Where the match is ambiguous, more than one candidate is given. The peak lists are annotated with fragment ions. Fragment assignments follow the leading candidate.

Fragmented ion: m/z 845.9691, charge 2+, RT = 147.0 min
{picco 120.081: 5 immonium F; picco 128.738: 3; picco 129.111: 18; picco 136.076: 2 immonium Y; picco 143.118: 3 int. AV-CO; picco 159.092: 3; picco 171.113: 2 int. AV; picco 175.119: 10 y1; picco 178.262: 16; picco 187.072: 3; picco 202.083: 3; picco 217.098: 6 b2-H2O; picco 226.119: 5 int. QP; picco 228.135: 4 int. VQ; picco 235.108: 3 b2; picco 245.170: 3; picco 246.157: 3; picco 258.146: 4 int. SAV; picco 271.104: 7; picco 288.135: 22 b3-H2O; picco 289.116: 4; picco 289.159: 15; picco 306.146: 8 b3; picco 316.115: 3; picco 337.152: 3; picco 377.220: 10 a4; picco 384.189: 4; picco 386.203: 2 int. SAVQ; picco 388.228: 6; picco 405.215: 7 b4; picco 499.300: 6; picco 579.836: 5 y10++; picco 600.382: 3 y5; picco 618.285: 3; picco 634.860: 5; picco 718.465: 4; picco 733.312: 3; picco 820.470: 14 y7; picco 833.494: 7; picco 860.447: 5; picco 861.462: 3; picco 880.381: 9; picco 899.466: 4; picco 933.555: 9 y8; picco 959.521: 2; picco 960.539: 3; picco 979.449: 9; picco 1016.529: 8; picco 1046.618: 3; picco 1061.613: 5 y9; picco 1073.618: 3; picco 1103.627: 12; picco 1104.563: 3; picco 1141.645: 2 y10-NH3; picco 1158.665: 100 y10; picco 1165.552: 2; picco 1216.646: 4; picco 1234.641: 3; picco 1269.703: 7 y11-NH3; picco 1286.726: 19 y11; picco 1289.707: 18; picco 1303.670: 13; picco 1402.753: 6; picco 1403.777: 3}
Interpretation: FSAVQPQLGYLQAIR (confidence 99%)
PTMs: none
Elemental formula: C78H123N21O21
Theoretical neutral mass: 1689.9202 Da
Precursor mass error: +2.0 ppm
Explained intensity: 52%
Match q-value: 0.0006
Protein: Acetolactate synthase, large subunit protein (Thiamine pyrophosphate-dependent enzyme) (ilvB, Q2JZ22)
Position in protein: 348-362
Precursor neutral mass: 1689.924 Da
Stretches of unproven order: F1-S2, G9-Y10, L11-I14

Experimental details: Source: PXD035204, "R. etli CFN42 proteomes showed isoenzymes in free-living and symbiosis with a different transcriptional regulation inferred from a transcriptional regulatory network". The sample originates from Rhizobium etli CFN 42. The sample: strain: CFN42; material: free-living cells; setting: free-living culture; time: 6 h growth; medium: minimal medium with ammonium chloride and succinate. Digested with trypsin. Mass spectrometer: LTQ. Fragmentation method: HCD.